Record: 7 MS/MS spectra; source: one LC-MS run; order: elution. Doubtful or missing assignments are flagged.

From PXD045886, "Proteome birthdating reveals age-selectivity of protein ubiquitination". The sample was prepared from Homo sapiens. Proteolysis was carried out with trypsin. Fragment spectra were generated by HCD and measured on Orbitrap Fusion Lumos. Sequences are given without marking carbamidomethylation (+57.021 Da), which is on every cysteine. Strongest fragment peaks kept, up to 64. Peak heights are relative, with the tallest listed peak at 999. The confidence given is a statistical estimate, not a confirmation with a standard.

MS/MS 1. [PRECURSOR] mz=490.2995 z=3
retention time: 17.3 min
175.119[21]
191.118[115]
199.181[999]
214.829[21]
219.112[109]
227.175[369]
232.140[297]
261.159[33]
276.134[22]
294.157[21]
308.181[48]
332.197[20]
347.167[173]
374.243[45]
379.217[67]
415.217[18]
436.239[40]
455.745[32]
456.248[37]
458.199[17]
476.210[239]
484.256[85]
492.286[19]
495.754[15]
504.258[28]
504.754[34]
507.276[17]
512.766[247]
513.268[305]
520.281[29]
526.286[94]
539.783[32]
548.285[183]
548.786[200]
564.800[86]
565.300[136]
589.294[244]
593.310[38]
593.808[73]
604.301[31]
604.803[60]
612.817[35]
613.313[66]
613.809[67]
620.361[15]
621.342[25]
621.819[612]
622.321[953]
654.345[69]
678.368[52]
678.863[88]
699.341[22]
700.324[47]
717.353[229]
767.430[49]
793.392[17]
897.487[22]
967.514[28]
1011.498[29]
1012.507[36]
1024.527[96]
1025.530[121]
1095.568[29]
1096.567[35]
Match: unassigned

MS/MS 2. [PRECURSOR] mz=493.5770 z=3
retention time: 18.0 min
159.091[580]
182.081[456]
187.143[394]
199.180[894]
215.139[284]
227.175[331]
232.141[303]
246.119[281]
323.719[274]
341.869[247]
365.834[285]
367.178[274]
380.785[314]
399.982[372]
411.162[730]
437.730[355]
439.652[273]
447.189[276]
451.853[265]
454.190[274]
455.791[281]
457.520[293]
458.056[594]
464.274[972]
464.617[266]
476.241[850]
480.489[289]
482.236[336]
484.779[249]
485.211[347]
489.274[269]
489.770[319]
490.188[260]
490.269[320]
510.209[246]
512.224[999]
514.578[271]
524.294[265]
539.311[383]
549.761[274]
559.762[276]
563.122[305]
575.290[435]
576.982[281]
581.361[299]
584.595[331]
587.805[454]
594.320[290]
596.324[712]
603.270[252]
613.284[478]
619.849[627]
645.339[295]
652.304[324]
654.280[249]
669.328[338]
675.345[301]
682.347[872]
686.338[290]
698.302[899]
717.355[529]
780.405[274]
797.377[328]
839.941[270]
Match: HYGPGWVSMANAGK[Label:2H(4)]
Confidence: 50%
Labelled peaks:
159.091[580] (imm(W))
182.081[456] (?)
187.143[394] (?)
199.180[894] (?)
215.139[284] (?)
227.175[331] (?)
232.141[303] (?)
246.119[281] (?)
323.719[274] (?)
341.869[247] (?)
365.834[285] (?)
367.178[274] (?)
380.785[314] (?)
399.982[372] (?)
411.162[730] (?)
437.730[355] (?)
439.652[273] (?)
447.189[276] (?)
451.853[265] (?)
454.190[274] (?)
455.791[281] (?)
457.520[293] (?)
458.056[594] (?)
464.274[972] (y5)
464.617[266] (?)
476.241[850] (?)
480.489[289] (?)
482.236[336] (?)
484.779[249] (?)
485.211[347] (?)
489.274[269] (?)
489.770[319] (?)
490.188[260] (?)
490.269[320] (?)
510.209[246] (?)
512.224[999] (b5)
514.578[271] (?)
524.294[265] (?)
539.311[383] (?)
549.761[274] (?)
559.762[276] (?)
563.122[305] (?)
575.290[435] (?)
576.982[281] (?)
581.361[299] (?)
584.595[331] (?)
587.805[454] (?)
594.320[290] (?)
596.324[712] (?)
603.270[252] (?)
613.284[478] (?)
619.849[627] (?)
645.339[295] (?)
652.304[324] (?)
654.280[249] (?)
669.328[338] (?)
675.345[301] (?)
682.347[872] (y7)
686.338[290] (?)
698.302[899] (b6)
717.355[529] (?)
780.405[274] (?)
797.377[328] (b7)
839.941[270] (?)

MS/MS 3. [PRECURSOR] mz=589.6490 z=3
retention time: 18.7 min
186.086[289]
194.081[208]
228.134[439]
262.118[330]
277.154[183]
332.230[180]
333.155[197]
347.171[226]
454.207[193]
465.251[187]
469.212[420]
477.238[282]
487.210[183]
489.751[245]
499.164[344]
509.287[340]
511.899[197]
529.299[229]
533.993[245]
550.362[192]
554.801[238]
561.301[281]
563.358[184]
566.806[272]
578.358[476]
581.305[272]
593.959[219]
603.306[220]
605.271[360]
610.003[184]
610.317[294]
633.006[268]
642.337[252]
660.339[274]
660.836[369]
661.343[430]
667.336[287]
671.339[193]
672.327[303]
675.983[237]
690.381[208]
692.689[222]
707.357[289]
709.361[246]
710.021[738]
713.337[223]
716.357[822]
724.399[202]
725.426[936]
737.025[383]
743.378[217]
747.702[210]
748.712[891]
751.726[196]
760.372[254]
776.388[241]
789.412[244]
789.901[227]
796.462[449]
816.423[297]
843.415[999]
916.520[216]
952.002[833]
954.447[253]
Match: K[Label:2H(4)]FNALFAQGNYSEAAK[Label:2H(4)]
Confidence: 70%
Labelled peaks:
186.086[289] (?)
194.081[208] (?)
228.134[439] (?)
262.118[330] (?)
277.154[183] (?)
332.230[180] (?)
333.155[197] (?)
347.171[226] (?)
454.207[193] (?)
465.251[187] (?)
469.212[420] (?)
477.238[282] (y9-H2O(2+))
487.210[183] (?)
489.751[245] (?)
499.164[344] (?)
509.287[340] (y5)
511.899[197] (?)
529.299[229] (?)
533.993[245] (?)
550.362[192] (a5)
554.801[238] (?)
561.301[281] (?)
563.358[184] (?)
566.806[272] (?)
578.358[476] (b5)
581.305[272] (?)
593.959[219] (?)
603.306[220] (?)
605.271[360] (?)
610.003[184] (?)
610.317[294] (?)
633.006[268] (?)
642.337[252] (?)
660.339[274] (?)
660.836[369] (?)
661.343[430] (?)
667.336[287] (?)
671.339[193] (?)
672.327[303] (?)
675.983[237] (?)
690.381[208] (?)
692.689[222] (?)
707.357[289] (?)
709.361[246] (?)
710.021[738] (?)
713.337[223] (?)
716.357[822] (?)
724.399[202] (?)
725.426[936] (b6)
737.025[383] (?)
743.378[217] (?)
747.702[210] (?)
748.712[891] (?)
751.726[196] (?)
760.372[254] (?)
776.388[241] (?)
789.412[244] (?)
789.901[227] (?)
796.462[449] (b7)
816.423[297] (?)
843.415[999] (y8)
916.520[216] (?)
952.002[833] (?)
954.447[253] (y9-NH3)

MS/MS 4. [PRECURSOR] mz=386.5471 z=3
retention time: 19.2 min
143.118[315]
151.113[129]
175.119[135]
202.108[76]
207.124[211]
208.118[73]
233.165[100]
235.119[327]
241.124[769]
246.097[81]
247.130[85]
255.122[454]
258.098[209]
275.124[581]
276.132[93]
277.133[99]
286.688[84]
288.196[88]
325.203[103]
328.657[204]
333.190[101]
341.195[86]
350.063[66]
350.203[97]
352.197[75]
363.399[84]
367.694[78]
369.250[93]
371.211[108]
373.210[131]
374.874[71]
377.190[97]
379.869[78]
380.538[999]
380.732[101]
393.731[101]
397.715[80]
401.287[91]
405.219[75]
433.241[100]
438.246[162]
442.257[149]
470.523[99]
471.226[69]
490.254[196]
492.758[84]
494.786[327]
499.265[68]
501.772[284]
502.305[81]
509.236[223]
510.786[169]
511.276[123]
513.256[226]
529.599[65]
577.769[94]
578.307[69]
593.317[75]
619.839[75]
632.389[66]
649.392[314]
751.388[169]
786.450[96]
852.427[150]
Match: HHPHFLTHK[Label:2H(4)]
Confidence: 99%
Elemental formula: C54H72[2H]4N18O11
Calculated mass: 1156.6192 Da
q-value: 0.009
Protein: Unconventional myosin-Ic (MYO1C, O00159)
Organism: Homo sapiens
Residues the ladder does not order: L6-T7, H8-K9
Labelled peaks:
143.118[315] (?)
151.113[129] (?)
175.119[135] (?)
202.108[76] (?)
207.124[211] (?)
208.118[73] (?)
233.165[100] (?)
235.119[327] (?)
241.124[769] (?)
246.097[81] (?)
247.130[85] (a2)
255.122[454] (b4(2+))
258.098[209] (?)
275.124[581] (b2)
276.132[93] (?)
277.133[99] (?)
286.688[84] (?)
288.196[88] (y2)
325.203[103] (y5(2+))
328.657[204] (b5(2+))
333.190[101] (?)
341.195[86] (?)
350.063[66] (?)
350.203[97] (?)
352.197[75] (internal LTH)
363.399[84] (?)
367.694[78] (?)
369.250[93] (?)
371.211[108] (?)
373.210[131] (?)
374.874[71] (?)
377.190[97] (?)
379.869[78] (?)
380.538[999] (?)
380.732[101] (?)
393.731[101] (y6(2+))
397.715[80] (?)
401.287[91] (?)
405.219[75] (?)
433.241[100] (?)
438.246[162] (?)
442.257[149] (y7(2+))
470.523[99] (?)
471.226[69] (?)
490.254[196] (?)
492.758[84] (?)
494.786[327] (?)
499.265[68] (internal HFLT)
501.772[284] (?)
502.305[81] (?)
509.236[223] (b4)
510.786[169] (y8(2+))
511.276[123] (?)
513.256[226] (?)
529.599[65] (?)
577.769[94] (?)
578.307[69] (?)
593.317[75] (?)
619.839[75] (?)
632.389[66] (?)
649.392[314] (y5)
751.388[169] (?)
786.450[96] (y6)
852.427[150] (b7-H2O)

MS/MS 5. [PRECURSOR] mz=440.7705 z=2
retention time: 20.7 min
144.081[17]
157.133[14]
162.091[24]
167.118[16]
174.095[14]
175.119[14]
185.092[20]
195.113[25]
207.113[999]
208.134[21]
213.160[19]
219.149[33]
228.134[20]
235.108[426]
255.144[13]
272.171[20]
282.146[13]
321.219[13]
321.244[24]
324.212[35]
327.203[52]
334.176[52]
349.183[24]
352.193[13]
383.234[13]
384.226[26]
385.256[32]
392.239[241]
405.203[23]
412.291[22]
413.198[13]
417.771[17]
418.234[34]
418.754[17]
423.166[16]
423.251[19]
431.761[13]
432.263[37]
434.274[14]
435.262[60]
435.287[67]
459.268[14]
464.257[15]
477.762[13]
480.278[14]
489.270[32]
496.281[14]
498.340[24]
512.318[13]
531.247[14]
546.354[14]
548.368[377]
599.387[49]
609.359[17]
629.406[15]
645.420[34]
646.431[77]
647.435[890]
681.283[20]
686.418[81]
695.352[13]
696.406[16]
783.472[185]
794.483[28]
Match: PPSTILPR
Confidence: 85%
Elemental formula: C40H69N11O11
Calculated mass: 879.5178 Da
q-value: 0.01
Residues the ladder does not order: none
Labelled peaks:
144.081[17] (?)
157.133[14] (?)
162.091[24] (?)
167.118[16] (a2)
174.095[14] (?)
175.119[14] (y1)
185.092[20] (?)
195.113[25] (b2)
207.113[999] (?)
208.134[21] (?)
213.160[19] (?)
219.149[33] (?)
228.134[20] (?)
235.108[426] (?)
255.144[13] (y2-NH3)
272.171[20] (y2)
282.146[13] (b3)
321.219[13] (?)
321.244[24] (?)
324.212[35] (?)
327.203[52] (?)
334.176[52] (?)
349.183[24] (?)
352.193[13] (?)
383.234[13] (y7-H2O(2+))
384.226[26] (?)
385.256[32] (y3)
392.239[241] (y7(2+))
405.203[23] (?)
412.291[22] (?)
413.198[13] (?)
417.771[17] (?)
418.234[34] (?)
418.754[17] (?)
423.166[16] (?)
423.251[19] (?)
431.761[13] (parent-H2O(2+))
432.263[37] (?)
434.274[14] (?)
435.262[60] (?)
435.287[67] (?)
459.268[14] (?)
464.257[15] (?)
477.762[13] (?)
480.278[14] (?)
489.270[32] (?)
496.281[14] (b5)
498.340[24] (y4)
512.318[13] (?)
531.247[14] (?)
546.354[14] (?)
548.368[377] (?)
599.387[49] (y5)
609.359[17] (b6)
629.406[15] (?)
645.420[34] (?)
646.431[77] (?)
647.435[890] (?)
681.283[20] (?)
686.418[81] (y6)
695.352[13] (?)
696.406[16] (?)
783.472[185] (y7)
794.483[28] (?)

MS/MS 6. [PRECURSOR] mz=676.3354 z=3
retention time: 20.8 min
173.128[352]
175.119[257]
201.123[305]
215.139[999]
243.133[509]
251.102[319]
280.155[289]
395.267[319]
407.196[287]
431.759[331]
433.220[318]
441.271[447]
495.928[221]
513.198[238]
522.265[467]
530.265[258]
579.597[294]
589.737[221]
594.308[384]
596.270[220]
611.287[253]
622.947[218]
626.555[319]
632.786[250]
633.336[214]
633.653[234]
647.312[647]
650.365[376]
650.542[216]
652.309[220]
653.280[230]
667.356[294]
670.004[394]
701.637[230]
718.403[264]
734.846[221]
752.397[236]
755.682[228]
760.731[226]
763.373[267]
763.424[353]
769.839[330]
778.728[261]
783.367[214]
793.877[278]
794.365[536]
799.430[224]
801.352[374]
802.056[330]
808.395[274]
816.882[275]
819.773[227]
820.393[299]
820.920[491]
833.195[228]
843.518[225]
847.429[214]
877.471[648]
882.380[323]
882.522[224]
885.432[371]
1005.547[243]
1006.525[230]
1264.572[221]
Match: EIVVTDYSDQNLQELEK[Label:2H(4)]
Confidence: 40%
Labelled peaks:
173.128[352] (?)
175.119[257] (?)
201.123[305] (?)
215.139[999] (a2)
243.133[509] (b2)
251.102[319] (?)
280.155[289] (?)
395.267[319] (?)
407.196[287] (?)
431.759[331] (?)
433.220[318] (?)
441.271[447] (b4)
495.928[221] (?)
513.198[238] (?)
522.265[467] (?)
530.265[258] (?)
579.597[294] (?)
589.737[221] (?)
594.308[384] (?)
596.270[220] (?)
611.287[253] (?)
622.947[218] (?)
626.555[319] (?)
632.786[250] (?)
633.336[214] (y5-NH3)
633.653[234] (?)
647.312[647] (?)
650.365[376] (y5)
650.542[216] (?)
652.309[220] (?)
653.280[230] (?)
667.356[294] (?)
670.004[394] (?)
701.637[230] (?)
718.403[264] (?)
734.846[221] (y12-NH3(2+))
752.397[236] (?)
755.682[228] (?)
760.731[226] (?)
763.373[267] (?)
763.424[353] (?)
769.839[330] (?)
778.728[261] (?)
783.367[214] (?)
793.877[278] (y13(2+))
794.365[536] (?)
799.430[224] (?)
801.352[374] (?)
802.056[330] (?)
808.395[274] (?)
816.882[275] (?)
819.773[227] (?)
820.393[299] (?)
820.920[491] (?)
833.195[228] (?)
843.518[225] (?)
847.429[214] (?)
877.471[648] (?)
882.380[323] (?)
882.522[224] (?)
885.432[371] (?)
1005.547[243] (y8)
1006.525[230] (?)
1264.572[221] (b11)

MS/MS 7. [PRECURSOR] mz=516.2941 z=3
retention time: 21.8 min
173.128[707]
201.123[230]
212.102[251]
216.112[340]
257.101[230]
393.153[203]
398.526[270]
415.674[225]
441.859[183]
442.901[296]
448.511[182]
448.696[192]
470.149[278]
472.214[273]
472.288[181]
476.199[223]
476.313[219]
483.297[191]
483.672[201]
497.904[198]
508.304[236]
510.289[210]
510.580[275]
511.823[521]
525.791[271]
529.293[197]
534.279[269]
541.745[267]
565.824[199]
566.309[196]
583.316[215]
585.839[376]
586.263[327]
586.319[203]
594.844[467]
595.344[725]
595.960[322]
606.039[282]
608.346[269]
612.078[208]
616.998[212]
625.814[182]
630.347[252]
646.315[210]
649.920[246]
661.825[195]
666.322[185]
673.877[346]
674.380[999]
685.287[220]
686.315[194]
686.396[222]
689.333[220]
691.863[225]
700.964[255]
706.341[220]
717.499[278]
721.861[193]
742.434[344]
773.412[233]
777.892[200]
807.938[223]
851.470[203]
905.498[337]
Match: LSSAGLIYLHFGHK[Label:2H(4)]
Confidence: 30%
Labelled peaks:
173.128[707] (a2)
201.123[230] (b2)
212.102[251] (?)
216.112[340] (?)
257.101[230] (?)
393.153[203] (?)
398.526[270] (?)
415.674[225] (?)
441.859[183] (?)
442.901[296] (?)
448.511[182] (?)
448.696[192] (?)
470.149[278] (?)
472.214[273] (?)
472.288[181] (?)
476.199[223] (?)
476.313[219] (?)
483.297[191] (?)
483.672[201] (?)
497.904[198] (?)
508.304[236] (?)
510.289[210] (parent-H2O(3+))
510.580[275] (?)
511.823[521] (?)
525.791[271] (?)
529.293[197] (b6)
534.279[269] (?)
541.745[267] (?)
565.824[199] (?)
566.309[196] (?)
583.316[215] (?)
585.839[376] (?)
586.263[327] (?)
586.319[203] (?)
594.844[467] (y10(2+))
595.344[725] (?)
595.960[322] (?)
606.039[282] (?)
608.346[269] (?)
612.078[208] (?)
616.998[212] (?)
625.814[182] (?)
630.347[252] (b12(2+))
646.315[210] (?)
649.920[246] (?)
661.825[195] (?)
666.322[185] (?)
673.877[346] (y12(2+))
674.380[999] (?)
685.287[220] (?)
686.315[194] (?)
686.396[222] (?)
689.333[220] (?)
691.863[225] (?)
700.964[255] (?)
706.341[220] (?)
717.499[278] (?)
721.861[193] (?)
742.434[344] (y6)
773.412[233] (?)
777.892[200] (?)
807.938[223] (?)
851.470[203] (?)
905.498[337] (y7)